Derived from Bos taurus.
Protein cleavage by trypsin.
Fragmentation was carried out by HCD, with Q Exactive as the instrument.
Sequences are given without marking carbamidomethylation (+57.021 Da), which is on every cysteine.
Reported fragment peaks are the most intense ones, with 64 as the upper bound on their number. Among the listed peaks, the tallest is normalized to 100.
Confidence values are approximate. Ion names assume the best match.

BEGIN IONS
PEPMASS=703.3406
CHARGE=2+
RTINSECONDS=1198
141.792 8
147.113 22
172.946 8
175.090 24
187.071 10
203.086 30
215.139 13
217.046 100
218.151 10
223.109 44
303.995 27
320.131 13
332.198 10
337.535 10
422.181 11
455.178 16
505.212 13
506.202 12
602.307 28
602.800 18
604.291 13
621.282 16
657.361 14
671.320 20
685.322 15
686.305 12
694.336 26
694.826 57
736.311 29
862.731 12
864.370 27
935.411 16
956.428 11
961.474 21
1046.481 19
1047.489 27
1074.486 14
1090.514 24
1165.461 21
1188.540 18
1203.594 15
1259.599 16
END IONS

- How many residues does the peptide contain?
  Residues: 12.

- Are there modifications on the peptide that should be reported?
  No, none to report.

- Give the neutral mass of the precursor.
  M = (m/z − 1.00728) × 2 = 1404.667 Da.

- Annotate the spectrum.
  {"p-NH3²⁺": 694.826, "b2": 203.086, "y10²⁺": 602.307, "p-H2O²⁺": 694.336, "a2": 175.090, "y9": 1090.514, "y1": 147.113, "y8": 961.474, "b10": 1188.540, "b11-H2O²⁺": 621.282, "y10": 1203.594, "b9": 1074.486, "y2": 218.151, "y3": 332.198}

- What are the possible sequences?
  #1 AMLESEREQNAK (prob. 0.99)
Looks chimeric with: ELDDAQDAQCSR, 2+, precursor 704.29. Ions: y3 422.181, y6 736.311, y7 864.370, y10 1165.461